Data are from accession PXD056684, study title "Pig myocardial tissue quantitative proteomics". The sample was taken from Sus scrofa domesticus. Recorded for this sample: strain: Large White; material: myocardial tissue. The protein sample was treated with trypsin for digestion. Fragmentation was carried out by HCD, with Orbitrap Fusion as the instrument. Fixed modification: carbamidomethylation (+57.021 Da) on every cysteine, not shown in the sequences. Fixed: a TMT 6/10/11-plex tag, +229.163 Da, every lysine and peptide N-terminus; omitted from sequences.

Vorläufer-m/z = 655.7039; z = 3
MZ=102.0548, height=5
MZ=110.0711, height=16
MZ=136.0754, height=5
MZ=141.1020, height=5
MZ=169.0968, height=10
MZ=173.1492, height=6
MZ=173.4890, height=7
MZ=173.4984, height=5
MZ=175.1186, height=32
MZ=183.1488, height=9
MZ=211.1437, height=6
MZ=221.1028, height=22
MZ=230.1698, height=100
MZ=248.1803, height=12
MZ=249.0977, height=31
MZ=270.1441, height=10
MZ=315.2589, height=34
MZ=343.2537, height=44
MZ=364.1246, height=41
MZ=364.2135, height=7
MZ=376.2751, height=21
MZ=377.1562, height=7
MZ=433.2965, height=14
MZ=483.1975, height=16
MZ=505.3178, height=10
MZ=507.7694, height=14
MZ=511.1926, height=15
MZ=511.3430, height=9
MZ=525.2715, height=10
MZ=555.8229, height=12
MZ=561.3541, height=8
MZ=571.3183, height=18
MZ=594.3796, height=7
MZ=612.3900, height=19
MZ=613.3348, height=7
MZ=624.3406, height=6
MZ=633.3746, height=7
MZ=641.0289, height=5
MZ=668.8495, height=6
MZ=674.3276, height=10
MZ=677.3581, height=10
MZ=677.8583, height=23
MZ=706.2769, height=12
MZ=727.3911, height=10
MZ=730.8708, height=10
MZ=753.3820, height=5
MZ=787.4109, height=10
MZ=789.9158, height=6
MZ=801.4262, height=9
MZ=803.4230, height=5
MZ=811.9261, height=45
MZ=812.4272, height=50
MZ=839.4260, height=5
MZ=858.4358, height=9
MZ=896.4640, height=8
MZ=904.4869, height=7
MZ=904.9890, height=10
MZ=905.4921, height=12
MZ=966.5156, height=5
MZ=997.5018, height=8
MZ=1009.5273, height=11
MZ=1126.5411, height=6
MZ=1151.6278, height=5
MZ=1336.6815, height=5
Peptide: LPATPLETGERPLGER
Confidence: 90%
Theoretical neutral mass: 1964.0894 Da
Precursor mass error: +0.2 ppm
Bond coverage: 7 of 15
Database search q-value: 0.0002
Observed mass: 1964.090 Da
Order taken from the database: P2-A3, P5-E7, T8-E10, P12-E15
Peak identities: 230.1698: whole tag; 812.4272: y15++ M+1; 811.9261: y15++; 343.2537: b1+; 315.2589: a1+; 175.1186: y1+; 612.3900: b4+; 571.3183: y5+; 507.7694: y9++; 677.3581: y12++; 270.1441: int PAT; 511.3430: b3+; 997.5018: y9-NH3+; 896.4640: y8-NH3+; 594.3796: b4-H2O+; 364.2135: y6++; 1126.5411: y10-NH3+; 668.8495: y12-NH3++; 1336.6815: y12-NH3+; 102.0548: imm(E)